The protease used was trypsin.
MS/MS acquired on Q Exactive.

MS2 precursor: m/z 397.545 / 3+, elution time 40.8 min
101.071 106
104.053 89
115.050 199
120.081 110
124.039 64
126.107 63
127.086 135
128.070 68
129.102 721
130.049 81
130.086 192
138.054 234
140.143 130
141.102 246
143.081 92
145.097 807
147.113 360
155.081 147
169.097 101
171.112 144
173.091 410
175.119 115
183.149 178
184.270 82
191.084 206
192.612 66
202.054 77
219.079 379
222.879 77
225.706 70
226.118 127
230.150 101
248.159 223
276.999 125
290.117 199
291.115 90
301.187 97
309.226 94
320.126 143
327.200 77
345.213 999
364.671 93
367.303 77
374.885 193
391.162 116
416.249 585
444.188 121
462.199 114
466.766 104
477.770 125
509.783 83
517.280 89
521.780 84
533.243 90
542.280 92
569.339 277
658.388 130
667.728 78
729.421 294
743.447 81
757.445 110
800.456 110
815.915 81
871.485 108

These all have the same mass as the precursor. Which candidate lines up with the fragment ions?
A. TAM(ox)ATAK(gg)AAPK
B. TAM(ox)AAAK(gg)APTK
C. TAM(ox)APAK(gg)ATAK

B, TAM(ox)AAAK(gg)APTK. b and y ions matched: 6 for A, 13 for B and 6 for C.

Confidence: very high, 99%
Ion assignments:
104.05  M immonium
129.10  y1-18
130.09  y1-17
141.10  internal AP-28
143.08  internal AA
145.10  a2
147.11  y1
155.08  b2-18
169.10  internal AP
173.09  b2
191.08  internal AM(ox)-28
219.08  internal AM(ox)
230.15  y2-18
248.16  y2
290.12  internal AM(ox)A
320.13  b3
327.20  y3-18
345.21  y3
391.16  b4
416.25  y4
444.19  b5-18
462.20  b5
533.24  b6
658.39  y5
729.42  y6
800.46  y7
871.49  y8